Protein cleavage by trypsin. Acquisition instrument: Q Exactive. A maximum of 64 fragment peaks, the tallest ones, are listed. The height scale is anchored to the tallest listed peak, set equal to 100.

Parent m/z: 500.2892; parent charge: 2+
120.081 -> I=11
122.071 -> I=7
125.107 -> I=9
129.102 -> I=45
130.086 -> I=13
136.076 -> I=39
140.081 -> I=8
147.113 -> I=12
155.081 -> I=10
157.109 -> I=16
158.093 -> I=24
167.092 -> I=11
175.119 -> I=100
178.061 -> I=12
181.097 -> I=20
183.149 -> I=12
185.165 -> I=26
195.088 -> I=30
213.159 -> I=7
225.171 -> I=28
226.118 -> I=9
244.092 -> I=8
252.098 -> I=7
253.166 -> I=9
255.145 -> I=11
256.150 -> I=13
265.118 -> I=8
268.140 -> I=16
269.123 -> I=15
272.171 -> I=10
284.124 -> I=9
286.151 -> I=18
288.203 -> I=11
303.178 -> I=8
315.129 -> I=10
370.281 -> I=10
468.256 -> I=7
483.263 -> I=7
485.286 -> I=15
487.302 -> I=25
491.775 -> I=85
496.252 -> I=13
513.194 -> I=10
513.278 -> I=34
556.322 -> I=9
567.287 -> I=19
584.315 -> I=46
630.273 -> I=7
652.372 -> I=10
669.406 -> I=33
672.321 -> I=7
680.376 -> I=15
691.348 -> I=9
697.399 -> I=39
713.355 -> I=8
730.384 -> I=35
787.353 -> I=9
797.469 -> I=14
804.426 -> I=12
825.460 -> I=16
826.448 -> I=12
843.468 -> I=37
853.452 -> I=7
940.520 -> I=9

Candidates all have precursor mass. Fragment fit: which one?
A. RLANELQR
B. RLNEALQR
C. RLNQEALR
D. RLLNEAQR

B, i.e. RLNEALQR. Matches among the b and y ions: 7 for A, 9 for B, 5 for C and 6 for D.

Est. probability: 0.99
Identified fragments: 157.109 -> y1-H2O; 158.093 -> y1-NH3; 175.119 -> y1; 244.092 -> int(NE); 253.166 -> b2-NH3; 286.151 -> y2-NH3; 303.178 -> y2; 315.129 -> int(NEA); 485.286 -> a4; 487.302 -> y4; 491.775 -> p-NH3 2+; 496.252 -> b4-NH3; 513.278 -> b4; 556.322 -> a5; 567.287 -> b5-NH3; 584.315 -> b5; 669.406 -> a6; 680.376 -> b6-NH3; 697.399 -> b6; 713.355 -> y6-NH3; 730.384 -> y6; 797.469 -> a7; 825.460 -> b7; 826.448 -> y7-NH3; 843.468 -> y7